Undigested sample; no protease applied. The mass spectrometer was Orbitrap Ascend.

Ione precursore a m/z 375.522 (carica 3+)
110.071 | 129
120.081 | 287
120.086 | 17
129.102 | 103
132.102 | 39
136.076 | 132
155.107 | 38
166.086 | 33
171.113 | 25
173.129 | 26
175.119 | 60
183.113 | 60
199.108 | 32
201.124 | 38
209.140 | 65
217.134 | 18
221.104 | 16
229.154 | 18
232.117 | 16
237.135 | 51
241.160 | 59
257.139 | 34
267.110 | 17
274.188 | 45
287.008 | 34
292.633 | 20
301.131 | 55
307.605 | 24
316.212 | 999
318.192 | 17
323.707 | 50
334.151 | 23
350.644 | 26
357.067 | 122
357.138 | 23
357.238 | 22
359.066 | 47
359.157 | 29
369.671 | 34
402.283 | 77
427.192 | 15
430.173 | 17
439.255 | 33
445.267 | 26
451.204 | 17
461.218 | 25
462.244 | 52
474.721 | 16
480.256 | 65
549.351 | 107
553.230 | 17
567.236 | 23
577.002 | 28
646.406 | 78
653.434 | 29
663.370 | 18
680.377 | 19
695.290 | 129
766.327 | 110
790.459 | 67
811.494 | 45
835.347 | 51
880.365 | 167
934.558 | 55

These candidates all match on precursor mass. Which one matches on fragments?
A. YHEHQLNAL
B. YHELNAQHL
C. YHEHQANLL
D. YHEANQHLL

The answer is YHEHQANLL, option C.

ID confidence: 0.99
Fragment assignments:
880.365  b7
136.076  imm. Y
695.290  b5
110.071  imm. H
766.327  b6
301.131  b2
132.102  y1
567.236  b4
430.173  b3
Probable second peptide in the scan: HVVGSPFKVR, charge 3, m/z 375.89; its peaks: y1 175.119, b2 237.135, y2 274.188, y3 402.283, b5 480.256, y4 549.351, y5 646.406, y7 790.459